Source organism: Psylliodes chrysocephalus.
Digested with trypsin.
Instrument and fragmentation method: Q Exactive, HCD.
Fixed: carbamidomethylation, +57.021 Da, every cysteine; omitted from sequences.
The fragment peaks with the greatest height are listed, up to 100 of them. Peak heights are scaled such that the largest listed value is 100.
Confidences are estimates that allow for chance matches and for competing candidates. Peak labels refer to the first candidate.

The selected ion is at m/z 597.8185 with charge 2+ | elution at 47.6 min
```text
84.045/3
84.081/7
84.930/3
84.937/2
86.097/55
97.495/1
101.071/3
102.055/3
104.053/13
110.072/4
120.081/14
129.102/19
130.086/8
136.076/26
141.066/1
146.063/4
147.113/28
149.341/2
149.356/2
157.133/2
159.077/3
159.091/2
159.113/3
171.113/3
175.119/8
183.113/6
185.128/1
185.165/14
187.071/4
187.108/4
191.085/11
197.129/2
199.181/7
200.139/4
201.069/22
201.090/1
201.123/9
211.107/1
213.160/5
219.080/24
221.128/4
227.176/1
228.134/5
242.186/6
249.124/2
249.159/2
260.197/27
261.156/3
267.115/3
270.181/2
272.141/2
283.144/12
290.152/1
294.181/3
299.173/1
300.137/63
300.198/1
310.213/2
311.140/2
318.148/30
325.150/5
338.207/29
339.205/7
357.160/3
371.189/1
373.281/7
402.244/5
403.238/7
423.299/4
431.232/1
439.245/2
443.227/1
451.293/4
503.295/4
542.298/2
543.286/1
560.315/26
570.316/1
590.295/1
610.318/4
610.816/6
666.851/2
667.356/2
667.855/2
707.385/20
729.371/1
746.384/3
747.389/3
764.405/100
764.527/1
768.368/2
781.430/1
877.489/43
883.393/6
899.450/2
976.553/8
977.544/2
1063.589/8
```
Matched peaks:
mz,ion
86.097,imm L/I
104.053,imm M
120.081,imm F
141.066,GT-H2O internal
159.077,GT internal
159.113,SV-CO internal
171.113,IG internal
185.165,VI-CO internal
187.108,SV internal
191.085,a2
201.069,b2-H2O
213.160,VI internal
219.080,b2
270.181,VIG internal
290.152,a3
300.137,b3-H2O
318.148,b3
402.244,y4
403.238,a4
431.232,b4
439.245,y9^2
503.295,y5
542.298,y6-H2O
543.286,y6-NH3
560.315,y6
707.385,y7
764.405,y8
877.489,y9
976.553,y10
1063.589,y11
Likeliest peptide: MSVIGFGTGGVR[Methyl]
Assignment confidence: unlikely